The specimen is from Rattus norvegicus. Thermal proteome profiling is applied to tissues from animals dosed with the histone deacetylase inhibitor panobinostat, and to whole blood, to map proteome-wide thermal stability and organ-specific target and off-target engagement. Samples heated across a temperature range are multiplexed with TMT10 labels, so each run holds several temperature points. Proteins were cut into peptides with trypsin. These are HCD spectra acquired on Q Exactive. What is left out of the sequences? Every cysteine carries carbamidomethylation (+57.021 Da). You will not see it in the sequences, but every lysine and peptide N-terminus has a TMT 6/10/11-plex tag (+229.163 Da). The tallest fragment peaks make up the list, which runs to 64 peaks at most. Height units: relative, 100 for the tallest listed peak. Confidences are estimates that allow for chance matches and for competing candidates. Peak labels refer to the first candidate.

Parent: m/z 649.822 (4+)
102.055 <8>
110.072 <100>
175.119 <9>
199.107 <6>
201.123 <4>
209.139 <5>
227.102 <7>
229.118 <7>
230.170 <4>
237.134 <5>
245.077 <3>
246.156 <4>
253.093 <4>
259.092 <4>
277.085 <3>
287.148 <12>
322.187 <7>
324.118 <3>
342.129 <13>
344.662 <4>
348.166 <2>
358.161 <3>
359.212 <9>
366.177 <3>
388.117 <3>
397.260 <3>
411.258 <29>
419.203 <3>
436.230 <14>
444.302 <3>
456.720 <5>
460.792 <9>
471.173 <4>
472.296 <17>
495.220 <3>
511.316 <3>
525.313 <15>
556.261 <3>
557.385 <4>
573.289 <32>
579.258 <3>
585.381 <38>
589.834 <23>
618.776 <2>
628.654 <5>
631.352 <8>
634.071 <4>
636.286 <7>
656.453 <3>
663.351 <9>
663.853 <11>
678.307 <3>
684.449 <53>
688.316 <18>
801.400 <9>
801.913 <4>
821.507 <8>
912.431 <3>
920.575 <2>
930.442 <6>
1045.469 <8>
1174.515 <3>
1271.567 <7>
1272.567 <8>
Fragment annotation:
| m/z | ion |
|---|---|
| 175.119 | y1 +R |
| 322.187 | y2 +F |
| 436.230 | y3 +N |
| 573.289 | y4 +H |
| 287.148 | y4++ |
| 688.316 | y5 +D |
| 344.662 | y5++ |
| 801.400 | y6 +L |
| 930.442 | y7 +E |
| 1045.469 | y8 +D |
| 1174.515 | y9 +E |
| 1271.567 | y10 +P |
| 636.286 | y10++ |
| 359.212 | b1 +E |
| 472.296 | b2 +L |
| 585.381 | b3 +L |
| 684.449 | b4 +V |
| 821.507 | b5 +H |
| 411.258 | b5++ |
| 920.575 | b6 +V |
| 460.792 | b6++ |
| 525.313 | b7++ +E |
| 589.834 | b8++ +E |
| 663.351 | b9++ +M[+15.9949] |
| 419.203 | y3-NH3 |
| 556.261 | y4-NH3 |
| 912.431 | y7-H2O |
| 456.720 | y7-H2O++ |
| 444.302 | a2 |
| 557.385 | a3 |
| 656.453 | a4 |
| 199.107 | internal PE-CO |
| 201.123 | internal VE-CO |
| 209.139 | internal VH-CO |
| 227.102 | internal PE |
| 229.118 | internal VE |
| 237.134 | internal VH |
| 245.077 | internal ED |
| 253.093 | internal DH |
| 259.092 | internal EE |
| 277.085 | internal EM[+15.9949] |
| 324.118 | internal PED-H2O |
| 342.129 | internal PED |
| 348.166 | internal HVE-H2O |
| 358.161 | internal VEE |
| 366.177 | internal HVE |
| 471.173 | internal PEDE |
| 495.220 | internal HVEE |
| 102.055 | imm. E |
| 110.072 | imm. H |
| 230.170 | cleaved tag |
| 663.853 | b9++ iso1 |
| 1272.567 | y10 iso1 |
Rank 1: ELLVHVEEM[+15.9949]PEDELDHNFR [99%]
Mods: oxidation on M9
Elemental formula: C110[13C]4H175N28[15N]O38S
Theoretical neutral mass: 2595.2478 Da
Matched intensity: 93%
Backbone bonds with an ion: 18 of 18
Taxon: Rattus norvegicus
Precursor neutral mass: 2595.259 Da
Stretches of unproven order: none